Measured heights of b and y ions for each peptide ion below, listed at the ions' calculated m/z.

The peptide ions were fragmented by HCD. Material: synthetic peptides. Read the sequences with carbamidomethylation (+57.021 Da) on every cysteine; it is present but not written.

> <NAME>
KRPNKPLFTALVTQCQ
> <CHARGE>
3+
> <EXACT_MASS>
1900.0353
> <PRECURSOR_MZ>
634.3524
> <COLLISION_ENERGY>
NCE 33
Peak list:
m/z 147.08: 1.00 y1
m/z 285.20: 0.13 b2
m/z 307.11: 0.88 y2
m/z 312.70: 0.01 b5(2+)
m/z 361.23: 0.01 b6(2+)
m/z 417.77: 0.03 b7(2+)
m/z 435.17: 0.03 y3
m/z 491.30: 0.05 b8(2+)
m/z 496.30: 0.03 b4
m/z 536.21: 0.02 y4
m/z 541.83: 0.06 b9(2+)
m/z 577.35: 0.33 b10(2+)
m/z 624.39: 0.09 b5
m/z 633.89: 0.73 b11(2+)
m/z 683.42: 0.55 b12(2+)
m/z 733.95: 0.18 b13(2+)
m/z 797.98: 0.15 b14(2+)
m/z 834.53: 0.04 b7
m/z 877.99: 0.05 b15(2+)
m/z 981.60: 0.03 b8
m/z 1082.65: 0.02 b9
m/z 1153.68: 0.02 b10
m/z 1266.77: 0.01 b11

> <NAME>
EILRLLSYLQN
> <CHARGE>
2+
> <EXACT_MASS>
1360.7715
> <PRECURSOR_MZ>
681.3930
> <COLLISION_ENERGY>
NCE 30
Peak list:
m/z 133.06: 0.28 y1
m/z 243.13: 0.05 b2
m/z 261.12: 0.42 y2
m/z 374.20: 0.12 y3
m/z 413.26: 0.02 b7(2+)
m/z 494.79: 0.03 b8(2+)
m/z 512.32: 0.06 b4
m/z 537.27: 0.04 y4
m/z 616.87: 0.04 y10(2+)
m/z 624.30: 0.03 y5
m/z 625.40: 0.08 b5
m/z 738.49: 0.36 b6
m/z 825.52: 0.29 b7
m/z 988.58: 1.00 b8
m/z 1006.57: 0.02 y8
m/z 1101.67: 0.72 b9
m/z 1119.65: 0.07 y9
m/z 1229.73: 0.25 b10

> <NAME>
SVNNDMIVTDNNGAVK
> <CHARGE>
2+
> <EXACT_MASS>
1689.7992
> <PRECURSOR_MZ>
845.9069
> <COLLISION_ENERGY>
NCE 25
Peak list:
m/z 530.22: 0.18 b5
m/z 661.26: 0.06 b6
m/z 717.35: 0.18 y7
m/z 752.86: 0.06 y14(2+)
m/z 774.35: 0.18 b7
m/z 818.40: 0.76 y8
m/z 917.47: 1.00 y9
m/z 1030.55: 0.41 y10
m/z 1161.59: 0.29 y11
m/z 1276.62: 0.12 y12

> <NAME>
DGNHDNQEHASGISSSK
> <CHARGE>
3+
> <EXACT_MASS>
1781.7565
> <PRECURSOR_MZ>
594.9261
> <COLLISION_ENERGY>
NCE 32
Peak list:
m/z 147.11: 0.34 y1
m/z 234.14: 0.29 y2
m/z 321.18: 0.10 y3
m/z 408.21: 0.35 y4
m/z 424.16: 0.06 b4
m/z 437.22: 0.49 y9(2+)
m/z 524.20: 1.00 b9(2+)
m/z 539.18: 0.19 b5
m/z 559.72: 0.31 b10(2+)
m/z 578.31: 0.18 y6
m/z 603.23: 0.12 b11(2+)
m/z 622.80: 0.20 y12(2+)
m/z 631.74: 0.43 b12(2+)
m/z 665.35: 0.97 y7
m/z 680.31: 0.46 y13(2+)
m/z 688.28: 0.11 b13(2+)
m/z 731.80: 0.21 b14(2+)
m/z 736.38: 0.85 y8
m/z 748.84: 0.31 y14(2+)
m/z 781.29: 0.19 b7
m/z 873.44: 0.36 y9
m/z 910.33: 0.62 b8

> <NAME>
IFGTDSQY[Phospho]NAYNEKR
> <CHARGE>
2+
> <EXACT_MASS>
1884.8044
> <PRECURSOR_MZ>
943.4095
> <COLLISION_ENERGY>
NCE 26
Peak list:
m/z 175.12: 0.26 y1
m/z 261.16: 0.17 b2
m/z 303.21: 0.19 y2
m/z 318.18: 0.06 b3
m/z 432.26: 0.07 y3
m/z 534.26: 0.22 b5
m/z 546.30: 0.28 y4
m/z 676.79: 0.23 y10(2+)
m/z 709.36: 0.15 y5
m/z 734.30: 0.13 y11(2+)
m/z 749.35: 0.05 b7
m/z 780.40: 0.18 y6
m/z 784.82: 0.18 y12(2+)
m/z 813.33: 1.00 y13(2+)
m/z 886.87: 0.59 y14(2+)
m/z 894.44: 0.58 y7
m/z 1106.42: 0.06 b9
m/z 1137.47: 0.27 y8
m/z 1265.53: 0.05 y9
m/z 1352.56: 0.28 y10
m/z 1467.59: 0.13 y11

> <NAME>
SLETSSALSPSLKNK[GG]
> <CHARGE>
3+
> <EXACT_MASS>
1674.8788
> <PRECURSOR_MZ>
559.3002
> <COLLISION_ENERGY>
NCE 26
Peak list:
m/z 201.12: 0.54 b2
m/z 261.16: 0.07 y1
m/z 330.17: 0.13 b3
m/z 375.20: 0.08 y2
m/z 400.73: 0.92 y6(2+)
m/z 431.21: 0.06 b4
m/z 444.25: 0.29 y7(2+)
m/z 500.79: 0.03 y8(2+)
m/z 503.29: 0.13 y3
m/z 518.25: 0.02 b5
m/z 536.31: 0.03 y9(2+)
m/z 579.83: 0.07 y10(2+)
m/z 605.28: 0.02 b6
m/z 616.38: 0.09 y4
m/z 623.34: 0.09 y11(2+)
m/z 673.87: 0.21 y12(2+)
m/z 676.31: 0.18 b7
m/z 703.41: 0.16 y5
m/z 738.39: 0.42 y13(2+)
m/z 789.40: 0.07 b8
m/z 800.46: 1.00 y6
m/z 876.43: 0.03 b9
m/z 887.49: 0.43 y7
m/z 1000.58: 0.11 y8
m/z 1071.62: 0.03 y9
m/z 1158.65: 0.02 y10
m/z 1245.68: 0.01 y11

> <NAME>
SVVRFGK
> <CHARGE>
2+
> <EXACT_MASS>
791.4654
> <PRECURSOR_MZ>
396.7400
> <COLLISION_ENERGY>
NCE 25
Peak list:
m/z 147.11: 0.05 y1
m/z 187.11: 0.23 b2
m/z 204.13: 0.03 y2
m/z 303.69: 0.07 y5(2+)
m/z 351.20: 0.04 y3
m/z 353.22: 0.10 y6(2+)
m/z 442.28: 0.05 b4
m/z 507.30: 0.11 y4
m/z 589.35: 0.10 b5
m/z 606.37: 1.00 y5
m/z 646.37: 0.10 b6
m/z 705.44: 0.04 y6

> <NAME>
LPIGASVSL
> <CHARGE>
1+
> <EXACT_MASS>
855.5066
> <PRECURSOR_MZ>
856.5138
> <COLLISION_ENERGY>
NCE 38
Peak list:
m/z 132.10: 0.01 y1
m/z 211.14: 1.00 b2
m/z 219.13: 0.13 y2
m/z 324.23: 0.09 b3
m/z 381.25: 0.36 b4
m/z 452.29: 0.14 b5
m/z 533.29: 0.01 y6
m/z 539.32: 0.09 b6
m/z 638.39: 0.01 b7
m/z 725.42: 0.02 b8
m/z 743.43: 0.04 y8

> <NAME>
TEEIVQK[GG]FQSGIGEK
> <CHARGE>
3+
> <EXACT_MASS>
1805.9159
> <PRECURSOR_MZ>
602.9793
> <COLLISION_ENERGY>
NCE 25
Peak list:
m/z 147.11: 0.10 y1
m/z 231.10: 0.64 b2
m/z 333.18: 0.15 y3
m/z 359.69: 0.02 y7(2+)
m/z 360.14: 0.33 b3
m/z 433.22: 0.04 y8(2+)
m/z 471.75: 0.05 b7(2+)
m/z 473.22: 0.16 b4
m/z 503.28: 0.16 y5
m/z 545.28: 0.03 b8(2+)
m/z 554.29: 0.24 y9(2+)
m/z 572.29: 0.08 b5
m/z 590.31: 0.29 y6
m/z 609.31: 0.15 b9(2+)
m/z 618.32: 0.45 y10(2+)
m/z 667.86: 0.52 y11(2+)
m/z 700.35: 0.07 b6
m/z 718.37: 0.29 y7
m/z 724.40: 0.29 y12(2+)
m/z 788.92: 1.00 y13(2+)
m/z 853.44: 0.13 y14(2+)
m/z 865.44: 0.34 y8
m/z 942.49: 0.05 b7
m/z 1089.56: 0.03 b8
m/z 1107.58: 0.13 y9
m/z 1235.64: 0.05 y10

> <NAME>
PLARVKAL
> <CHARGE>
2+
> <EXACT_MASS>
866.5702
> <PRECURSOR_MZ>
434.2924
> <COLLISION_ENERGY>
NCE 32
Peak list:
m/z 132.10: 0.24 y1
m/z 203.14: 0.18 y2
m/z 211.14: 0.14 b2
m/z 219.64: 0.02 b4(2+)
m/z 282.18: 0.02 b3
m/z 329.22: 0.01 y6(2+)
m/z 331.23: 0.05 y3
m/z 333.23: 0.22 b6(2+)
m/z 368.75: 0.44 b7(2+)
m/z 385.77: 0.03 y7(2+)
m/z 430.30: 0.02 y4
m/z 438.28: 0.12 b4
m/z 537.35: 0.05 b5
m/z 586.40: 0.06 y5
m/z 657.44: 1.00 y6
m/z 665.45: 0.39 b6
m/z 736.48: 0.13 b7
m/z 770.52: 0.99 y7

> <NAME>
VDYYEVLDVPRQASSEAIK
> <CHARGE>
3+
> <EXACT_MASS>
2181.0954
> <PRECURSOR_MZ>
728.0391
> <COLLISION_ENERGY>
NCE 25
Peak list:
m/z 147.11: 0.04 y1
m/z 215.10: 0.23 b2
m/z 260.20: 0.03 y2
m/z 331.23: 0.02 y3
m/z 378.17: 0.25 b3
m/z 541.23: 0.04 b4
m/z 543.80: 0.18 y10(2+)
m/z 593.33: 0.19 y11(2+)
m/z 634.34: 0.01 y6
m/z 650.85: 0.28 y12(2+)
m/z 670.27: 0.09 b5
m/z 707.39: 0.52 y13(2+)
m/z 756.92: 0.61 y14(2+)
m/z 769.34: 0.05 b6
m/z 821.44: 1.00 y15(2+)
m/z 882.42: 0.02 b7
m/z 902.98: 0.67 y16(2+)
m/z 984.51: 0.50 y17(2+)
m/z 997.45: 0.02 b8
m/z 1042.02: 0.30 y18(2+)
m/z 1086.59: 0.02 y10
m/z 1185.66: 0.02 y11

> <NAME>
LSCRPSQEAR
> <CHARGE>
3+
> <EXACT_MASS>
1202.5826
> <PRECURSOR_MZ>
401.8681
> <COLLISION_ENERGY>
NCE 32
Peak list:
m/z 175.12: 0.12 y1
m/z 201.12: 0.03 b2
m/z 246.16: 0.20 y2
m/z 344.17: 0.02 y6(2+)
m/z 375.20: 0.02 y3
m/z 422.23: 0.05 y7(2+)
m/z 502.24: 0.30 y8(2+)
m/z 545.76: 1.00 y9(2+)
m/z 590.29: 0.02 y5
m/z 687.34: 0.21 y6

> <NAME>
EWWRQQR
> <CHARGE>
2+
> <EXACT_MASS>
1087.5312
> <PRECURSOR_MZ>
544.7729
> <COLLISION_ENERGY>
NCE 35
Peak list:
m/z 175.12: 0.81 y1
m/z 294.17: 0.05 y4(2+)
m/z 303.18: 0.14 y2
m/z 316.13: 0.18 b2
m/z 387.21: 0.15 y5(2+)
m/z 431.24: 0.41 y3
m/z 480.25: 1.00 y6(2+)
m/z 587.34: 0.09 y4
m/z 658.31: 0.10 b4
m/z 773.42: 0.04 y5
m/z 786.37: 0.09 b5
m/z 914.43: 0.16 b6

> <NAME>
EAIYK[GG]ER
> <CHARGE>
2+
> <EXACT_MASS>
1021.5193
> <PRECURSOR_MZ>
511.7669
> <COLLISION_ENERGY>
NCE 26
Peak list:
m/z 175.12: 0.09 y1
m/z 201.09: 0.26 b2
m/z 304.16: 0.21 y2
m/z 314.17: 0.08 b3
m/z 355.19: 0.30 y4(2+)
m/z 411.73: 0.27 y5(2+)
m/z 447.25: 0.04 y6(2+)
m/z 546.30: 0.54 y3
m/z 709.36: 1.00 y4
m/z 719.37: 0.01 b5
m/z 822.45: 0.28 y5
m/z 893.48: 0.03 y6